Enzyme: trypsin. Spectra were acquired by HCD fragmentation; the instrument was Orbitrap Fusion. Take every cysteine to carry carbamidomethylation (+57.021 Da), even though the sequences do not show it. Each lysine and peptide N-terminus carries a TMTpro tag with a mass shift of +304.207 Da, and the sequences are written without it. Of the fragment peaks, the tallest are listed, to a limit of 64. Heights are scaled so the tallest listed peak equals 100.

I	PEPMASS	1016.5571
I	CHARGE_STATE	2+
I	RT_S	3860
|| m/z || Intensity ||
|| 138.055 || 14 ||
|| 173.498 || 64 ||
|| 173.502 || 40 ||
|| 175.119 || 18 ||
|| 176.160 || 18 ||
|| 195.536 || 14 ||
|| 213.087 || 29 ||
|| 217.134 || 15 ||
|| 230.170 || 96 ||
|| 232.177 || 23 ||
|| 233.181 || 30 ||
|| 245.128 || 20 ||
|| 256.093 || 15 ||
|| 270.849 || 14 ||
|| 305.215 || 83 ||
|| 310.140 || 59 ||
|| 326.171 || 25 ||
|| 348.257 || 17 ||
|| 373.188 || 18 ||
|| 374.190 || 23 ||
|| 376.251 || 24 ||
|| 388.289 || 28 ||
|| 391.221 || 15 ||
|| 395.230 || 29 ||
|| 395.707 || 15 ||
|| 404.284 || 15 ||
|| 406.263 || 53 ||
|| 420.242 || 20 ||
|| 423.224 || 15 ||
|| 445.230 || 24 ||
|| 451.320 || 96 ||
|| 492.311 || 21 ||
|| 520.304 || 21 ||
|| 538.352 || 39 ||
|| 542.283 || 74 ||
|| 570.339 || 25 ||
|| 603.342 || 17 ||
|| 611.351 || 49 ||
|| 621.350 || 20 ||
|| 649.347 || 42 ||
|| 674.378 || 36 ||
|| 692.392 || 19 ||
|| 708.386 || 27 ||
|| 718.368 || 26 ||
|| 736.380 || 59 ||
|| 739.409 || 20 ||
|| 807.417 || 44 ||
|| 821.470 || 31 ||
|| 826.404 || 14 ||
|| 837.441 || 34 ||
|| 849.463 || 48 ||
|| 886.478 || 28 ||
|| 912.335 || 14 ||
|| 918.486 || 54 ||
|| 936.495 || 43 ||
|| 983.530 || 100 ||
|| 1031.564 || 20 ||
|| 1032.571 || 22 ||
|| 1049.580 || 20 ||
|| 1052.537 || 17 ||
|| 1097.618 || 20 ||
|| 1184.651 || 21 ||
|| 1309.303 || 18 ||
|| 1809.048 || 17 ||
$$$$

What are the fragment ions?
- 451.320: y1+
- 611.351: y2+
- 739.409: y3+
- 886.478: y4+
- 983.530: y5+
- 692.392: y9++
- 406.263: b1+
- 520.304: b2+
- 649.347: b3+
- 736.380: b4+
- 849.463: b5+
- 936.495: b6+
- 1049.580: b7+
- 718.368: b4-H2O+
- 918.486: b6-H2O+
- 1031.564: b7-H2O+
- 492.311: a2+
- 621.350: a3+
- 708.386: a4+
- 821.470: a5+
- 373.188: internal-PFQ
- 305.215: tag ion
- 1032.571: b7-H2O+ 13C

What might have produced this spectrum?
  TNESISLPFQCK (0.99)